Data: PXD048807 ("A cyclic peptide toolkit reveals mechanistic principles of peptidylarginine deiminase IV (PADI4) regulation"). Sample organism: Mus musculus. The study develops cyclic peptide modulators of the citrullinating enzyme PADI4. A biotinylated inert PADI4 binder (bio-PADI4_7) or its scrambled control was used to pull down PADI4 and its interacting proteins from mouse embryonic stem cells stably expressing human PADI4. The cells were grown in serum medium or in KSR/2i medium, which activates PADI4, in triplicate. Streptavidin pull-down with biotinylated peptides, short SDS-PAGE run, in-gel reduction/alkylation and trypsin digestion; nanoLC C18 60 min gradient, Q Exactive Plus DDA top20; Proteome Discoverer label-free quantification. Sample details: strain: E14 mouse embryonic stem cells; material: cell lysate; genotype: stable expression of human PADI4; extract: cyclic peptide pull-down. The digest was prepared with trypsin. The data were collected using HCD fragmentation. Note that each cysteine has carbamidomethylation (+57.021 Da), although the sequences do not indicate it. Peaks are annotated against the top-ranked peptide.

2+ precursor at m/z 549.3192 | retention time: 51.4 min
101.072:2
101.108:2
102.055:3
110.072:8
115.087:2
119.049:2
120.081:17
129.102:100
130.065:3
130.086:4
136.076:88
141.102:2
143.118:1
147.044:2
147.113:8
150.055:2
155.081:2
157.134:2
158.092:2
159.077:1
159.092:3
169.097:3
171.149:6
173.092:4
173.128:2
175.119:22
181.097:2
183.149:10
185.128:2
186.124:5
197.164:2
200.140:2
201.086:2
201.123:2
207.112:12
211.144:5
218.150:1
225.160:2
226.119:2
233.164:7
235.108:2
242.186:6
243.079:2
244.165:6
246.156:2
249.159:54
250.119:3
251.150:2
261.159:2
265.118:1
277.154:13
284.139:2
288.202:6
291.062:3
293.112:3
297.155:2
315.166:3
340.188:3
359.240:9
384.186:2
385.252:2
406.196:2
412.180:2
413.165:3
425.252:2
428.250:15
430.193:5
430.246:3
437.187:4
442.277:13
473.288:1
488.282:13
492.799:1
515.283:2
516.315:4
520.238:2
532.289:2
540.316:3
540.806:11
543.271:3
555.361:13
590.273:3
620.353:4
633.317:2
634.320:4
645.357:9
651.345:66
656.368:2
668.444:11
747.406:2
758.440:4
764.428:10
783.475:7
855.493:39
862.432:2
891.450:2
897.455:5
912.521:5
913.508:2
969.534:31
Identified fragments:
| m/z | ion |
|---|---|
| 175.119 | y1 +R |
| 288.202 | y2 +L |
| 385.252 | y3 +P |
| 442.277 | y4 +G |
| 555.361 | y5 +L |
| 668.444 | y6 +I |
| 783.475 | y7 +D |
| 912.521 | y8 +E |
| 969.534 | y9 +G |
| 186.124 | b2 +KG |
| 315.166 | b3 +E |
| 430.193 | b4 +D |
| 543.271 | b5 +I |
| 656.368 | b6 +L |
| 158.092 | y1-17 |
| 425.252 | y4-17 |
| 169.097 | b2-17 |
| 297.155 | b3-18 |
| 412.180 | b4-18 |
| 413.165 | b4-17 |
| 101.108 | a1 |
| 515.283 | a5 |
| 540.316 | prec-18(2+) |
| 540.806 | prec-17(2+) |
| 102.055 | immonium E |
ID: KGEDILGPLR
Reliability: almost certain
Modifications: none
Error: -0.2 ppm
Intensity explained: 21%
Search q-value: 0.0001
Protein: Methionine--tRNA ligase, cytoplasmic (Mars1, Q68FL6)
Organism: Mus musculus